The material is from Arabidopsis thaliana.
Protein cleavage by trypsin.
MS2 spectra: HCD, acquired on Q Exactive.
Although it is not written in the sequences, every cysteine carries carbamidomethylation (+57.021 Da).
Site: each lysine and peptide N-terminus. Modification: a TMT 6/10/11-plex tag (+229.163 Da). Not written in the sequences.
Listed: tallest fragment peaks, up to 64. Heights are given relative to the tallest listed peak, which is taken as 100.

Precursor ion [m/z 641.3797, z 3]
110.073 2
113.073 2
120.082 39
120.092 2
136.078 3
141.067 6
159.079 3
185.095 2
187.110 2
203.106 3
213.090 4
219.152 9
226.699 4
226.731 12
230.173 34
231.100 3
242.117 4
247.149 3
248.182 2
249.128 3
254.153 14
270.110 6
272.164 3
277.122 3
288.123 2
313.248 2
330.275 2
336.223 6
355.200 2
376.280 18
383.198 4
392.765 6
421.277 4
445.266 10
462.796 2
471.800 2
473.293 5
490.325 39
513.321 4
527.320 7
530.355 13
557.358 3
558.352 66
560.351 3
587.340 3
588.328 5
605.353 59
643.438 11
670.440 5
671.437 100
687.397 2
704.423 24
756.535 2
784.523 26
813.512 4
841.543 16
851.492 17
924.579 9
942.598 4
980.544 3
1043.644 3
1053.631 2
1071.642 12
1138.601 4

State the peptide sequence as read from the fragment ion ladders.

Precursor m/z 641.3797 at 3+ works out to 1921.117 Da neutral mass.

Here is the y series, read from the C-terminus and starting from water plus a proton (19.018):
y1 376.280: +357.262 = K(+229.16)
y2 490.325: +114.045 = N
y3 605.353: +115.028 = D
y4 704.423: +99.070 = V
y5 851.492: +147.069 = F
y6 980.544: +129.052 = E
y8 1138.601: +158.057 = a gap consistent with A + S, or G + T
MH+ - last y ion: 783.52 = a gap, left open

b ladder (N-terminus first), start = proton (1.007):
b(n) 445.266: +444.259 = a gap consistent with N + T, or Q + S, after taking off the terminal +229.16
b(n) 558.352: +113.086 = L/I
b(n) 671.437: +113.085 = L/I
b(n) 784.523: +113.086 = L/I
b(n) 841.543: +57.020 = G
b(n) 942.598: +101.055 = T
b(n) 1071.642: +129.044 = E

Sequence with mass gaps: <gap 444.259>LLLGTEFVDNK. Read L as L or I.

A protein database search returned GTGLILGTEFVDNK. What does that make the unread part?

[TMT6plex]-GTG accounts for the 444.259 gap (calc. 444.254).
The whole peptide comes to 1921.093 Da, against 1921.117 measured.

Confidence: 0.99
Matched peaks: 120.082 = imm. F, 141.067 = internal TG-H2O, 159.079 = internal TG, 203.106 = internal TE-CO, 213.090 = internal TE-H2O, 219.152 = internal FV-CO, 230.173 = intact tag, 231.100 = internal TE, 247.149 = internal FV, 249.128 = internal EF-CO, 254.153 = internal TGL-H2O, 270.110 = internal GTE-H2O, 272.164 = internal TGL, 277.122 = internal EF, 288.123 = internal GTE, 376.280 = y1, 445.266 = b3, 473.293 = y2-NH3, 490.325 = y2, 530.355 = a4, 558.352 = b4, 587.340 = y3-H2O, 588.328 = y3-NH3, 605.353 = y3, 643.438 = a5, 671.437 = b5, 687.397 = y4-NH3, 704.423 = y4, 756.535 = a6, 784.523 = b6, 841.543 = b7, 851.492 = y5, 924.579 = b8-H2O, 942.598 = b8, 980.544 = y6, 1043.644 = a9, 1053.631 = b9-H2O, 1071.642 = b9, 1138.601 = y8